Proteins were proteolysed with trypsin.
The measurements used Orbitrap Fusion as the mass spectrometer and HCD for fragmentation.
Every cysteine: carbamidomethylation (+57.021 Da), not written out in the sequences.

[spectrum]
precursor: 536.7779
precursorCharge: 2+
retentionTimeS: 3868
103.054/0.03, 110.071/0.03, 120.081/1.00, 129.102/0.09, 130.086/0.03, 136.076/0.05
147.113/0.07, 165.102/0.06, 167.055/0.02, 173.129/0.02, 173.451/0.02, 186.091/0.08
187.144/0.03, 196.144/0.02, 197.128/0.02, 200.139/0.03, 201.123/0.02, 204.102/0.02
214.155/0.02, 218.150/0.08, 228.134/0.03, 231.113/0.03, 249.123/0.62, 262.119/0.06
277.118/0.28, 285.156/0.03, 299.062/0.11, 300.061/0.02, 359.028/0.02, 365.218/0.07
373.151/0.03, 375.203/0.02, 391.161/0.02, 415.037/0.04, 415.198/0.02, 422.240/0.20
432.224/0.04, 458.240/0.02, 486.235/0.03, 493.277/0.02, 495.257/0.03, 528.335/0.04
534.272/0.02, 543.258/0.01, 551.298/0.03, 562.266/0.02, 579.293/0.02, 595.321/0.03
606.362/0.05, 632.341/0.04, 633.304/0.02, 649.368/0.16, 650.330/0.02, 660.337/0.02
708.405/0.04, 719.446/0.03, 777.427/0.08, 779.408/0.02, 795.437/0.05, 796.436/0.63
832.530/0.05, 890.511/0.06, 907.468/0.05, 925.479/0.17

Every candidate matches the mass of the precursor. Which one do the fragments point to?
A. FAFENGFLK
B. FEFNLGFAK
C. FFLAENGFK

B; FEFNLGFAK. Counting the matched b and y ions gives 2 for A, 8 for B and 2 for C.

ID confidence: confident
Fragment ions: {"120.08": "immonium F", "129.10": "y1-H2O", "130.09": "y1-NH3", "147.11": "y1", "200.14": "y2-H2O", "201.12": "y2-NH3", "218.15": "y2", "228.13": "int. NL", "249.12": "a2", "262.12": "int. FN", "277.12": "b2", "285.16": "int. NLG", "365.22": "y3", "373.15": "int. EFN-H2O", "375.20": "int. FNL", "391.16": "int. EFN", "422.24": "y4", "432.22": "int. FNLG", "632.34": "y6-NH3", "633.30": "b5-H2O", "649.37": "y6", "779.41": "y7-NH3", "796.44": "y7", "907.47": "y8-H2O", "925.48": "y8"}